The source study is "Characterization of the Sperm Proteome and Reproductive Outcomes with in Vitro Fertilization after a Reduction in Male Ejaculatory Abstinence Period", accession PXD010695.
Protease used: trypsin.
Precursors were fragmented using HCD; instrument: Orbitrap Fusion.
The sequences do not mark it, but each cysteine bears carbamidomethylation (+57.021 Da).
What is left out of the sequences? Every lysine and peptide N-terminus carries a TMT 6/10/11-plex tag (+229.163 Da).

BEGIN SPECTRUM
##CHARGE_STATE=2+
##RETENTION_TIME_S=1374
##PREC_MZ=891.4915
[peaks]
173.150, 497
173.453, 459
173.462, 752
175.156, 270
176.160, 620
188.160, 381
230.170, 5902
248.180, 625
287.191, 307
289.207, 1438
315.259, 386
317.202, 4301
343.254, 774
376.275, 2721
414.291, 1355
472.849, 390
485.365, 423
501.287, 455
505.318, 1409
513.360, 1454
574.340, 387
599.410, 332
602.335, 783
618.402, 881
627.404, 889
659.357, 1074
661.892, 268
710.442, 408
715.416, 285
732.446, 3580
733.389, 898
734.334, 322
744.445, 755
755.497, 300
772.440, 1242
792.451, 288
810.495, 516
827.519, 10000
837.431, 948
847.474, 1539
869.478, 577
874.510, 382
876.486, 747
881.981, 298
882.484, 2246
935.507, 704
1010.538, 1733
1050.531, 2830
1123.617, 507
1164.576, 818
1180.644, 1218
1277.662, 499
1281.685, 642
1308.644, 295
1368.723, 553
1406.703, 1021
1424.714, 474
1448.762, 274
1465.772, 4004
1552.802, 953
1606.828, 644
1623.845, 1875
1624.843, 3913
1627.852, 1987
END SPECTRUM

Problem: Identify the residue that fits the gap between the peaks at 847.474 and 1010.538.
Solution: A difference of 163.064 is observed; it matches tyrosine (Y), residue mass 163.063.

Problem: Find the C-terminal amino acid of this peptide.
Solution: Lysine, i.e. K.

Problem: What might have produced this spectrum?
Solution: SPSTGLYDNLEK, 99%

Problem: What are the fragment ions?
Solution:
- intact tag, 230.17
- a1, 289.21
- b1, 317.20
- y1, 376.28
- b3, 501.29
- y2, 505.32
- a4, 574.34
- b4, 602.34
- y3, 618.40
- b5, 659.36
- y4-NH3, 715.42
- y4, 732.45
- y11^2, 733.39
- a6, 744.45
- b6, 772.44
- y5, 847.47
- prec-H2O^2, 882.48
- b7, 935.51
- y6, 1010.54
- b8, 1050.53
- y7, 1123.62
- b9, 1164.58
- y8, 1180.64
- b10, 1277.66
- y9, 1281.69
- y10, 1368.72
- b11, 1406.70
- y11-NH3, 1448.76
- y11, 1465.77

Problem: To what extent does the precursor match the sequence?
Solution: The computed m/z is 891.4879; the error is therefore +4.0 ppm.

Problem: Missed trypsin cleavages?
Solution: Zero missed sites.

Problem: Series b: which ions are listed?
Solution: b1, b3, b4, b5, b6, b7, b8, b9, b10 and b11.